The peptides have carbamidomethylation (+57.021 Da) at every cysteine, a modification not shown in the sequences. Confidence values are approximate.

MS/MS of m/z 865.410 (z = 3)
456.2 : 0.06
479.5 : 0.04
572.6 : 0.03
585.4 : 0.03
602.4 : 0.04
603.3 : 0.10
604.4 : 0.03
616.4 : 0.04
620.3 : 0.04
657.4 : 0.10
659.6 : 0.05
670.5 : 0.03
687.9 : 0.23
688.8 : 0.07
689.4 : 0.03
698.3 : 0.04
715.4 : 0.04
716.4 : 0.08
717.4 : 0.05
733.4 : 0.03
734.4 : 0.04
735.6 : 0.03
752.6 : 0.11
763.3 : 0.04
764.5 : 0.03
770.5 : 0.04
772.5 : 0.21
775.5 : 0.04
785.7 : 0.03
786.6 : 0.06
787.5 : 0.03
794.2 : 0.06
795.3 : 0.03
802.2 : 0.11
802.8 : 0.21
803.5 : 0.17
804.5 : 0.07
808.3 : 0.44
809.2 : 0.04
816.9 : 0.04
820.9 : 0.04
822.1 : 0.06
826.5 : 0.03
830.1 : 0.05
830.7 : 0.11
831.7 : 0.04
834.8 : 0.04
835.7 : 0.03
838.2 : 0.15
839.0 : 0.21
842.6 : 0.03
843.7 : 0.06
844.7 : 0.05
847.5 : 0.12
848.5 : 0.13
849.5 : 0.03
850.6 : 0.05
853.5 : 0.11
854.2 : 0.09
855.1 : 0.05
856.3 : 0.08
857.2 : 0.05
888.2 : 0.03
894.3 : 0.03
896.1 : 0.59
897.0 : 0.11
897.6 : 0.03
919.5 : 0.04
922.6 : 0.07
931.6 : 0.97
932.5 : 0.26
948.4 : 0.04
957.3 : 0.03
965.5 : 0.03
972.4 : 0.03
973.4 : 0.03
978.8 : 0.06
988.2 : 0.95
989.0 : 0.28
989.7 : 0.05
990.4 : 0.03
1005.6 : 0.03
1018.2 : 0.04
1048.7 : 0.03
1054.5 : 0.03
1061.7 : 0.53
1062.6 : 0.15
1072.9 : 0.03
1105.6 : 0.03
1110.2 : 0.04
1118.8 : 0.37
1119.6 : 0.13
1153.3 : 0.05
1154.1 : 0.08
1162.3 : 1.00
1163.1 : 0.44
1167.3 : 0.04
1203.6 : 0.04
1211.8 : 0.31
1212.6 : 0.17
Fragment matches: 657.4 y6, 687.9 y13^2+, 752.6 y14^2+ +E, 802.8 y15^2+ +T, 838.2 y16^2+ +A, 896.1 y17^2+ +D, 931.6 y18^2+ +A, 988.2 y19^2+ +L, 1061.7 y20^2+ +F, 1118.8 y21^2+ +N, 1162.3 y22^2+ +S, 1211.8 y23^2+ +V, 808.3 y23^3+, 620.3 b6, 733.4 b7 +L, 919.5 b9 +AD, 603.3 b6-NH3, 604.4 b6-NH3 13C
What it could be:
1. TAVSNFLADATEGSSGEYHPTQGVR	99%
Calculated mass: 2593.2045 Da
Share of listed intensity explained: 53%
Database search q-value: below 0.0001
Neutral mass: 2593.208 Da
Order taken from the database: T1-A2, G13-H19, P20-R25

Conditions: The sample material stems from Magallana gigas. Sample details: material: gill mitochondria; extract: phosphoprotein-enriched mitochondrial proteins. Digestion protease: trypsin. Fragment masses are of low resolution, good to about 0.5 m/z.